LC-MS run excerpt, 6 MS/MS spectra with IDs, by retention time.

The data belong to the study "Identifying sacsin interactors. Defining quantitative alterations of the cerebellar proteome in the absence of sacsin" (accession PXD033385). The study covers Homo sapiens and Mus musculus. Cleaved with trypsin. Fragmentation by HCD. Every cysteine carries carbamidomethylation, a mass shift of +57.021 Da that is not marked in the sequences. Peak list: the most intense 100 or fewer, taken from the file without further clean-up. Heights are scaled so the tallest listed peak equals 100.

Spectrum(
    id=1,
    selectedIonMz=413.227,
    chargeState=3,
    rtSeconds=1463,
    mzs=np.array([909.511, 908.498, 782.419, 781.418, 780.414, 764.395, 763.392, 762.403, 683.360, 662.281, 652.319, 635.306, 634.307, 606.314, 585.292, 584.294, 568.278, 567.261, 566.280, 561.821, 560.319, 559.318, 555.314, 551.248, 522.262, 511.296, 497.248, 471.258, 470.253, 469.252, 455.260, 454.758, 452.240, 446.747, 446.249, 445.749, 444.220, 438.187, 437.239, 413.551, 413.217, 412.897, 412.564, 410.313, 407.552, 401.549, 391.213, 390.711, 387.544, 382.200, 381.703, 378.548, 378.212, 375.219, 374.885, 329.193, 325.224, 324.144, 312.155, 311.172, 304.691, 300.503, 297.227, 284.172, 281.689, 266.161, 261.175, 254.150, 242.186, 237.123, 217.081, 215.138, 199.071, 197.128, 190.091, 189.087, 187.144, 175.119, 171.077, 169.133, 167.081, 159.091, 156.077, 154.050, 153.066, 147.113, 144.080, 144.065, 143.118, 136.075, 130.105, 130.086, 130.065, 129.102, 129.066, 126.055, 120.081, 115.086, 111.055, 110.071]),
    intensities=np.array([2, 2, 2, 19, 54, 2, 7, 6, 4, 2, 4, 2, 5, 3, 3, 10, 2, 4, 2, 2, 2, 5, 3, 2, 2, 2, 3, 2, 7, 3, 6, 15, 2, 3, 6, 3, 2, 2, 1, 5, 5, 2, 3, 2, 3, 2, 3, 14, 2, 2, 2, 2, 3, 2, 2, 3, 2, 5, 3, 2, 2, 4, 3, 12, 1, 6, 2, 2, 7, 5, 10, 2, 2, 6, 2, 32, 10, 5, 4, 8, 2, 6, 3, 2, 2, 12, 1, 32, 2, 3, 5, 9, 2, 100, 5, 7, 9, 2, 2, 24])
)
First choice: DTIKPVNWHK (near certain)
Monoisotopic mass: 1236.6615 Da
Ions assigned: immonium H = 110.071 | y1-H2O+ = 129.102 | y1-NH3+ = 130.086 | y1-H2O+ isotope = 130.105 | y1+ = 147.113 | immonium W = 159.091 | int PV-CO = 169.133 | int TI-CO = 187.144 | a2+ = 189.087 | a2+ isotope = 190.091 | int PV = 197.128 | b2-H2O+ = 199.071 | int TI = 215.138 | b2+ = 217.081 | int IK = 242.186 | y2-H2O+ = 266.161 | y2+ = 284.172 | int PVN = 311.172 | b3-H2O+ = 312.155 | int WH = 324.144 | int KPV = 325.224 | y9+++ = 374.885 | y9+++ isotope = 375.219 | y6-NH3++ = 382.200 | y6++ = 390.711 | y6++ isotope = 391.213 | prec-NH3+++ = 407.552 | int NWH = 438.187 | y7-NH3++ = 446.249 | y7-NH3++ isotope = 446.747 | y3-H2O+ = 452.240 | y7++ = 454.758 | y7++ isotope = 455.260 | y3+ = 470.253 | y3+ isotope = 471.258 | int PVNW = 497.248 | y8++ = 511.296 | b5+ = 555.314 | y9++ = 561.821 | y4-H2O+ = 566.280 | y4-NH3+ = 567.261 | y4+ = 584.294 | y4+ isotope = 585.292 | int PVNWH = 634.307 | int PVNWH isotope = 635.306 | y5+ = 683.360 | y6-NH3+ = 763.392 | y6-NH3+ isotope = 764.395 | y6+ = 780.414 | y6+ isotope = 781.418 | y6+ 2nd isotope = 782.419 | y7+ = 908.498

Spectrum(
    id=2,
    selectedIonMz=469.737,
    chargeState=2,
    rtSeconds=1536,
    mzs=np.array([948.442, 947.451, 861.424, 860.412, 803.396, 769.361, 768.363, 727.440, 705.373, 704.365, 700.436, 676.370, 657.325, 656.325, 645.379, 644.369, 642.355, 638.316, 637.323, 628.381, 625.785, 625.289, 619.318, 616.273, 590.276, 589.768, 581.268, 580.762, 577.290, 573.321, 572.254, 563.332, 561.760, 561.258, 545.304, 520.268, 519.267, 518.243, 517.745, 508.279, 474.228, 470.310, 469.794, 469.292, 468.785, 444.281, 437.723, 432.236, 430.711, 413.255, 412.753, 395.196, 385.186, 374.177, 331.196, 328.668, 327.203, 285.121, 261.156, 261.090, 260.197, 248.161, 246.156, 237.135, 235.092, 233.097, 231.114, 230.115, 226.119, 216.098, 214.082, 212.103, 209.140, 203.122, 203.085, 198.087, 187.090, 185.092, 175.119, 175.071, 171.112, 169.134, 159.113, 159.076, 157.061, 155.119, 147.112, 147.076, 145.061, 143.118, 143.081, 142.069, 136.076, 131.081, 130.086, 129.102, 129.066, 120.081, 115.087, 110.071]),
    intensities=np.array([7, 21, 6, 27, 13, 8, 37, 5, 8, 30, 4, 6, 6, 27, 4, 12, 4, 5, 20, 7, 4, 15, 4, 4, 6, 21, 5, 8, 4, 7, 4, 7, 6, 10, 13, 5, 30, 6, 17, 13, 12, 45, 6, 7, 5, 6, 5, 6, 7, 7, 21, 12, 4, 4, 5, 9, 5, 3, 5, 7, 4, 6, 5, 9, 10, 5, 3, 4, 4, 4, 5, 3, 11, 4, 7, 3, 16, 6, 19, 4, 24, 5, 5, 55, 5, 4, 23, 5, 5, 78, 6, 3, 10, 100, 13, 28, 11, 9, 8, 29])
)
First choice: AVMEIM(+15.99)TK (near certain)
Monoisotopic mass: 937.4613 Da
Ions assigned: y1-H2O+ = 129.102 | y1-NH3+ = 130.086 | a2+ = 143.118 | y1+ = 147.112 | b2+ = 171.112 | y2+ = 248.161 | y3-CH4SO+ = 331.196 | int MEI = 374.177 | y3+ = 395.196 | y4-CH4SO+ = 444.281 | y4+ = 508.279 | y5-CH4SO+ = 573.321 | y5-H2O+ = 619.318 | y5+ = 637.323 | y6-CH4SO+ = 704.365 | y6-CH4SO+ isotope = 705.373 | y6+ = 768.363 | y6+ isotope = 769.361
Likely interfering peptide: SAAGSSSGFHSWAR, 3+, precursor 469.88. Ions: b2+ = 159.076 | y1+ = 175.119 | b3+ = 230.115 | y2+ = 246.156 | y3+ = 432.236 | y4+ = 519.267 | y5+ = 656.325 | y6+ = 803.396 | y7+ = 860.412 | y8+ = 947.451

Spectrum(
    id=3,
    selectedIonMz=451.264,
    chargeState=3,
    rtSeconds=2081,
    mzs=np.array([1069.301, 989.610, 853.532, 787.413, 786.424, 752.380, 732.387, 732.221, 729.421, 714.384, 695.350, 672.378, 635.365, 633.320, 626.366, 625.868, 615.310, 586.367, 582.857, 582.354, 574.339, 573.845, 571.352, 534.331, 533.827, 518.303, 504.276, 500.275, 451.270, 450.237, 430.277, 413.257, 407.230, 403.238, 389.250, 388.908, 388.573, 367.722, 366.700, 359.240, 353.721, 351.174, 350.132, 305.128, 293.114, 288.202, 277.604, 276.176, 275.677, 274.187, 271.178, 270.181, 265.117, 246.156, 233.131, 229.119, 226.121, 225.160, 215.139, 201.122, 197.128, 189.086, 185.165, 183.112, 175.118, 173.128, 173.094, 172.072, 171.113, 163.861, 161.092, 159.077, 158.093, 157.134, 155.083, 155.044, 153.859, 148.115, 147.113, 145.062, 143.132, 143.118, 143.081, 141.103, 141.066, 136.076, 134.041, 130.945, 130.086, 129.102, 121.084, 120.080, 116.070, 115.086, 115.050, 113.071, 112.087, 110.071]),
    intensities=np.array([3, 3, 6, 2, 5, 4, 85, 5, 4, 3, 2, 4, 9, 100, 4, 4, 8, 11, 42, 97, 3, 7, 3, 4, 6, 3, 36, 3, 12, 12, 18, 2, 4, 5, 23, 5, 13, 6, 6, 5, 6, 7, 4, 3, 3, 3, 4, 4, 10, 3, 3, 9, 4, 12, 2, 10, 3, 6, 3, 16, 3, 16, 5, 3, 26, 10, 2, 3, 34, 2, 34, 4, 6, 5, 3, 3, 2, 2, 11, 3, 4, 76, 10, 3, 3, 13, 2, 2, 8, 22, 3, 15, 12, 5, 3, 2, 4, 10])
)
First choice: TSPGRGPLGVALAR (near certain)
Monoisotopic mass: 1350.7732 Da
Ions assigned: immonium R-NH3 = 112.087 | y1-NH3+ = 158.093 | a2+ = 161.092 | y1+ = 175.118 | b2+ = 189.086 | y2+ = 246.156 | int LGV = 270.181 | y3+ = 359.240 | y12+++ = 388.573 | y12+++ isotope = 388.908 | y4+ = 430.277 | y11++ = 533.827 | y11++ isotope = 534.331 | y12-NH3++ = 573.845 | y12++ = 582.354 | y12++ isotope = 582.857 | y6+ = 586.367 | y13++ = 625.868 | y13++ isotope = 626.366 | y9+ = 853.532

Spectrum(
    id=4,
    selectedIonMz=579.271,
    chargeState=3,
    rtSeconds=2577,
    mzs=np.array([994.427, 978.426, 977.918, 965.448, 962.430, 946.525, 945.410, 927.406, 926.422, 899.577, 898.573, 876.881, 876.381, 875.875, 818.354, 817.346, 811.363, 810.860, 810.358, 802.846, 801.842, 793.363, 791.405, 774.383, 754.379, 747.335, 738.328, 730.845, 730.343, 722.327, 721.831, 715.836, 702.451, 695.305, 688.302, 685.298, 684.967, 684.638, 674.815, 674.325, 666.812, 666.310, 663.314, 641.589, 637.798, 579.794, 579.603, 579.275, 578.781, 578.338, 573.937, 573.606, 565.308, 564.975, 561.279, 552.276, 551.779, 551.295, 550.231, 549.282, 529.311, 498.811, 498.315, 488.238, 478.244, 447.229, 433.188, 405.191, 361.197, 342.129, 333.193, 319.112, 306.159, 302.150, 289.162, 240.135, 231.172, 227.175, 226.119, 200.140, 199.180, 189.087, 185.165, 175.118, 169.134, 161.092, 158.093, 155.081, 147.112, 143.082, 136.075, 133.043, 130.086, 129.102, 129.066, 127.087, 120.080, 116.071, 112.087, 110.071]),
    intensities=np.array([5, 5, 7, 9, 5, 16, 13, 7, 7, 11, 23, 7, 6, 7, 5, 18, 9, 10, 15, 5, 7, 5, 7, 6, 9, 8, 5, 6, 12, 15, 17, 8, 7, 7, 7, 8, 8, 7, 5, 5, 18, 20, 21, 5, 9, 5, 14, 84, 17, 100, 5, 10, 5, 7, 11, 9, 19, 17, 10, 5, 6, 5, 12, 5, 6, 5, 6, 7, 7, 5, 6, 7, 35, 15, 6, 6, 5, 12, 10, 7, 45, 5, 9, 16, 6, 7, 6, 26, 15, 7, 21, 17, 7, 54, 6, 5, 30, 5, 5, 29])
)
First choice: EERSWEQKLEDMR (near certain)
Monoisotopic mass: 1734.7995 Da
Ions assigned: immonium R-NH3 = 112.087 | y1-NH3+ = 158.093 | y1+ = 175.118 | y2+ = 306.159 | y4+ = 550.231 | prec-NH3+++ = 573.606 | prec-NH3+++ isotope = 573.937 | prec+++ = 579.275 | y5+ = 663.314 | b5+ = 688.302 | b11++ = 715.836 | y6-NH3+ = 774.383 | y6+ = 791.405 | b6+ = 817.346 | b6+ isotope = 818.354 | b7-H2O+ = 927.406 | b7+ = 945.410

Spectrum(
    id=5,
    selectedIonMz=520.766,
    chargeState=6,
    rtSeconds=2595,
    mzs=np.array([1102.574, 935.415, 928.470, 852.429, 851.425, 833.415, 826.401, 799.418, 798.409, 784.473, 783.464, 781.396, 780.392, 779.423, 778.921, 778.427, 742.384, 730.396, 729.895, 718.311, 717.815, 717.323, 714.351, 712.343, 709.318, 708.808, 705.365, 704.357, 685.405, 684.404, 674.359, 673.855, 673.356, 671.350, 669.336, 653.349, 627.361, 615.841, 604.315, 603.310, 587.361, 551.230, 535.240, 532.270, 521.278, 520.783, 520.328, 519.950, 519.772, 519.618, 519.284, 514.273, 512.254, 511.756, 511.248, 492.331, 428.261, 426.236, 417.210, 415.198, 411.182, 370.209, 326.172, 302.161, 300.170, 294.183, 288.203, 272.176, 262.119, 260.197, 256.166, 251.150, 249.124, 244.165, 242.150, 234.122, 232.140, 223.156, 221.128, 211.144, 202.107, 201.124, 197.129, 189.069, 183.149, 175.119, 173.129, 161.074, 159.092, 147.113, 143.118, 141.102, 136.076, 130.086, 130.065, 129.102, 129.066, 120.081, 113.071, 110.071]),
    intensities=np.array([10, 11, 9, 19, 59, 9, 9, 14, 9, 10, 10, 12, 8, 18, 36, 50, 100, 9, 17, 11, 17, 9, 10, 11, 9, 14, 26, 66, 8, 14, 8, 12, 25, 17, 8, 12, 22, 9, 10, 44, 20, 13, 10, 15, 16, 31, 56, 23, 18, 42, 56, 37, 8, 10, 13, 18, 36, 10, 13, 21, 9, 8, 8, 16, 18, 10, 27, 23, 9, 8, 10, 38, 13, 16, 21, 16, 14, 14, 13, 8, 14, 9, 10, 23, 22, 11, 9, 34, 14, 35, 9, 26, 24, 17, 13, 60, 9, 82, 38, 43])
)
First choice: HLCTNTWVHSTNIPIDKEEEKPVMLK (very likely)
Monoisotopic mass: 3118.5580 Da
Ions assigned: immonium H = 110.071 | y1-H2O+ = 129.102 | y1-NH3+ = 130.086 | y1+ = 147.113 | immonium W = 159.092 | a2+ = 223.156 | b2+ = 251.150 | y2+ = 260.197 | y5++ = 294.183 | int PID = 326.172 | b3+ = 411.182 | int TNIP = 426.236 | y5+ = 587.361 | y10++ = 615.841 | y11++ = 673.356 | y11++ isotope = 673.855 | y11++ 2nd isotope = 674.359 | b12-H2O++ = 717.323 | b12-NH3++ = 717.815 | b12-NH3++ isotope = 718.311 | y12++ = 729.895 | y12++ isotope = 730.396 | y13++ = 778.427 | y13++ isotope = 778.921 | y13++ 2nd isotope = 779.423 | y9+ = 1102.574
Likely interfering peptide: GMFTAEDLR, 2+, precursor 520.25. Ions: y1+ = 175.119 | b2+ = 189.069 | y2+ = 288.203 | y4+ = 532.270 | y5+ = 603.310 | y6+ = 704.357 | y7+ = 851.425

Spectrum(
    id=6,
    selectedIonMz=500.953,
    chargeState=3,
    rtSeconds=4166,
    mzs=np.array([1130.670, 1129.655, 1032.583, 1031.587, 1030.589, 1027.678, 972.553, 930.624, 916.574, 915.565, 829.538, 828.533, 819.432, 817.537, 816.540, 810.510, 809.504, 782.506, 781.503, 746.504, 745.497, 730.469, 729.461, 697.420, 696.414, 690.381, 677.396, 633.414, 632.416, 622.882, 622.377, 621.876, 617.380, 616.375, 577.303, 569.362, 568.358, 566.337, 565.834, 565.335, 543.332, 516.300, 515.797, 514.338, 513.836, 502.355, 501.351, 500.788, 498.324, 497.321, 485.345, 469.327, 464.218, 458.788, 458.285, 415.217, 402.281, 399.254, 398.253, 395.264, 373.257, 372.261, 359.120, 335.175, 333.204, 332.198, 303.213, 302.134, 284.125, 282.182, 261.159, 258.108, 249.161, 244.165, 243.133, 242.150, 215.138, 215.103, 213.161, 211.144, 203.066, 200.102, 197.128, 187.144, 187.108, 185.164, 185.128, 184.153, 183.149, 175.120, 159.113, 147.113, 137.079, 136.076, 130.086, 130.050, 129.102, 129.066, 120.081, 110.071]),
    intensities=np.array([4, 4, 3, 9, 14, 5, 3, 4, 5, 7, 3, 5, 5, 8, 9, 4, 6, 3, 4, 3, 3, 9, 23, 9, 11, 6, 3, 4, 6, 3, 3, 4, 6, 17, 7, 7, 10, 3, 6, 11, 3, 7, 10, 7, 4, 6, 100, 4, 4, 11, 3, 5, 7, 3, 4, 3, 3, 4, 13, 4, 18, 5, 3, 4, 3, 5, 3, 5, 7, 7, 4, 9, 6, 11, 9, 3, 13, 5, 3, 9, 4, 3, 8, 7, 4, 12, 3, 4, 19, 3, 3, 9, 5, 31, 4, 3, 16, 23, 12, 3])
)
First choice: EEIVDKTRLIER (very likely)
Monoisotopic mass: 1499.8308 Da
Ions assigned: y1+ = 175.120 | y7++ = 458.285 | y7++ isotope = 458.788 | y8++ = 515.797 | y8++ isotope = 516.300 | y9++ = 565.335 | y9++ isotope = 565.834 | y9++ 2nd isotope = 566.337 | y10++ = 621.876 | y10++ isotope = 622.377 | y10++ 2nd isotope = 622.882 | y11-H2O++ = 677.396 | y7+ = 915.565 | y7+ isotope = 916.574 | y8+ = 1030.589 | y8+ isotope = 1031.587 | y8+ 2nd isotope = 1032.583 | y9+ = 1129.655